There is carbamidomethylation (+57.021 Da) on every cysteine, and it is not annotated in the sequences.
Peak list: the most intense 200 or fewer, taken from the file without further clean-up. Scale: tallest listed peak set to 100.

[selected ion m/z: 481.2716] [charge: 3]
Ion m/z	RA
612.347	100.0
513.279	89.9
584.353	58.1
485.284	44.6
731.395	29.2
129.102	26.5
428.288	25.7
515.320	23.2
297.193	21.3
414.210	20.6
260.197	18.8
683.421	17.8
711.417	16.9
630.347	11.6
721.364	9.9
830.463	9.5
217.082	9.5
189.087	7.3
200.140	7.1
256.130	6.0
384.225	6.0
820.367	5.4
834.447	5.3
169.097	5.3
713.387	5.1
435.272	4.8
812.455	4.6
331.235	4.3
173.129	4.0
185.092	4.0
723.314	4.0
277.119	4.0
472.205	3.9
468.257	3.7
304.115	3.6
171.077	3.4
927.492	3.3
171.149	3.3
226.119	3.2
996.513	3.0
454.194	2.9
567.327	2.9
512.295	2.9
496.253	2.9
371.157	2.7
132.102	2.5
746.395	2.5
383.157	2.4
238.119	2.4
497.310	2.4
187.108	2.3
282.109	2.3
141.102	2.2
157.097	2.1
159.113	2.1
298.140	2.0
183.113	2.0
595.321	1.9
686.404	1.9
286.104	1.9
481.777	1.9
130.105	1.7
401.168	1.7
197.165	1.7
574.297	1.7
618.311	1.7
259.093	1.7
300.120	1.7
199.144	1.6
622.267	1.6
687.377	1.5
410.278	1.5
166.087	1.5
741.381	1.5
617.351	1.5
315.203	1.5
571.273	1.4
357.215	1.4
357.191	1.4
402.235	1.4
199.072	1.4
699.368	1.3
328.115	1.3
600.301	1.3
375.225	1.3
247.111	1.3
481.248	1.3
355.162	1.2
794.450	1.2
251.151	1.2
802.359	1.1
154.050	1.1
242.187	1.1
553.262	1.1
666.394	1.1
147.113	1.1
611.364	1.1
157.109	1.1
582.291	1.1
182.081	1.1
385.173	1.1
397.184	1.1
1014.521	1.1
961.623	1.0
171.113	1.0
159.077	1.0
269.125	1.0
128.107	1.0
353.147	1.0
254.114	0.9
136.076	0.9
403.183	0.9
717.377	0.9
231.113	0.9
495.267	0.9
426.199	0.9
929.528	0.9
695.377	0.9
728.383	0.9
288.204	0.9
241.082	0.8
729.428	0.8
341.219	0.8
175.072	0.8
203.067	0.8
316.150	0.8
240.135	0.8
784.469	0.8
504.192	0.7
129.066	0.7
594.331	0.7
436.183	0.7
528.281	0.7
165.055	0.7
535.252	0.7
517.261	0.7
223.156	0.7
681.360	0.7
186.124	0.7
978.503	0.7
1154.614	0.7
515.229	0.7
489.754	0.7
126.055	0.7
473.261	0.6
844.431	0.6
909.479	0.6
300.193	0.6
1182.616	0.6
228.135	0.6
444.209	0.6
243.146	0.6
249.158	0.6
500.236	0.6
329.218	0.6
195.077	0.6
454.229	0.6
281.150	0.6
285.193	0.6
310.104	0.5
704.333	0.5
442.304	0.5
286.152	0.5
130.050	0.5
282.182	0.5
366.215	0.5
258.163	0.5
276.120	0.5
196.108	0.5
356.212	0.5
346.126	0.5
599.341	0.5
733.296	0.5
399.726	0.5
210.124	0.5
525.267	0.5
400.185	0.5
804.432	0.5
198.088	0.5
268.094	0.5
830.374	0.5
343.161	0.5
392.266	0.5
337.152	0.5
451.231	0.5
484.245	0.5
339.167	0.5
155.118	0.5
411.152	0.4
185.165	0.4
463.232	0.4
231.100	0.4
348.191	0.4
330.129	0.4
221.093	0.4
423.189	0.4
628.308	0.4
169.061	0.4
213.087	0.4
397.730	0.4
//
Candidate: REAGVVVTDSPAKL (confidence 0.99)
Modified residues: none | Chemical formula: C62H108N18O21 | Monoisotopic mass: 1440.7936 Da | Explained intensity: 79% | Bonds covered: 12 of 13 | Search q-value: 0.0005 | Measured neutral mass: 1440.793 Da
Matched peaks: int. AG (129.066), int. GV-CO (129.102), int. GV-CO 13C (130.105), y1 (132.102), int. PA-CO (141.102), int. GV (157.097), int. PA (169.097), int. VV-CO (171.149), int. DS-CO (175.072), int. SP (185.092), int. TD-CO (189.087), int. TD-H2O (199.072), int. VV (199.144), int. AK (200.140), int. DS (203.067), int. TD (217.082), int. AGV (228.135), int. SPA-H2O (238.119), y2-H2O (242.187), y5-H2O^2+ (249.158), int. SPA (256.130), y5^2+ (258.163), y2 (260.197), b2-NH3 (269.125), int. DSP-H2O (282.109), int. VVT-H2O (282.182), int. TDS-H2O (286.104), b2 (286.152), int. PAK (297.193), int. VTD-H2O (298.140), int. DSP (300.120), int. VVT (300.193), int. TDS (304.115), int. VTD (316.150), y3 (331.235), b7^2+ (356.212), b3 (357.191), int. DSPA (371.157), int. SPAK (384.225), b4-NH3 (397.184), b8-H2O^2+ (397.730), int. TDSP (401.168), int. VTDS (403.183), y4-H2O (410.278), b4 (414.210), y4 (428.288), a5 (485.284), b5-H2O (495.267), b5-NH3 (496.253), y5-H2O (497.310), b5 (513.279), y5 (515.320), a6 (584.353), b6-H2O (594.331), b6-NH3 (595.321), b6 (612.347), y6 (630.347), a7 (683.421), b7 (711.417), y7-H2O (713.387), y7 (731.395), b8-H2O (794.450), y8 (830.463), b9-H2O (909.479), b9 (927.492), y9 (929.528), b10-H2O (996.513), b10 (1014.521), a12 (1154.614), b12 (1182.616)

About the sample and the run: The sample analysed here came from Caenorhabditis elegans. Experimental condition: strain: syp-4::ha(ie29); gfp::cosa-1(meIs8); genotype: HA-tagged SYP-4, GFP-tagged COSA-1; material: meiotic nuclei from germline; time: young adult (48 hours after L1); medium: peptone-enriched nematode growth medium with E. coli OP50; treatment: bait: anti-HA antibody (SYP-4::HA); extract: anti-HA immunoprecipitation, in-gel digestion. Protease for the digest: chymotrypsin.